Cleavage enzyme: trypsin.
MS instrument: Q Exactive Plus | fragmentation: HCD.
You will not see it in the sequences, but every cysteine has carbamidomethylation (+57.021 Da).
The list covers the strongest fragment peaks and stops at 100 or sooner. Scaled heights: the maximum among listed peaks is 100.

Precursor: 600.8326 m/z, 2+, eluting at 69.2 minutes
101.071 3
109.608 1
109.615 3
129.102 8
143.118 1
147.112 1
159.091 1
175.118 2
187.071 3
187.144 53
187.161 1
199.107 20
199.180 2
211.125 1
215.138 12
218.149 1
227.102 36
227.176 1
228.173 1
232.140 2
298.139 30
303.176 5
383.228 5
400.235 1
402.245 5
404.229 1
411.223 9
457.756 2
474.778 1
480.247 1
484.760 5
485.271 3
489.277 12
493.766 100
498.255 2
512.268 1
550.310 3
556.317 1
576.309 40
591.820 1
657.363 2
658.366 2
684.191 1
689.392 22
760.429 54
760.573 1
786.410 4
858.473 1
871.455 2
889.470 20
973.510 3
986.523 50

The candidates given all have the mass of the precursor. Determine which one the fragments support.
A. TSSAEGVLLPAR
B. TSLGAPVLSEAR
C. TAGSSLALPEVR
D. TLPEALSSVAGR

TLPEALSSVAGR, listed as D.

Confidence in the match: 0.99
Marked peaks:
175.118 → y1
232.140 → y2
303.176 → y3
402.245 → y4
489.277 → y5
576.309 → y6
689.392 → y7
760.429 → y8
889.470 → y9
986.523 → y10
493.766 → y10^2+
550.310 → y11^2+
215.138 → b2
512.268 → b5
871.455 → y9-18
484.760 → y10-18^2+
187.144 → a2
591.820 → p-18^2+
199.107 → internal PE-28
227.102 → internal PE
298.139 → internal PEA
411.223 → internal LPEA
498.255 → internal PEALS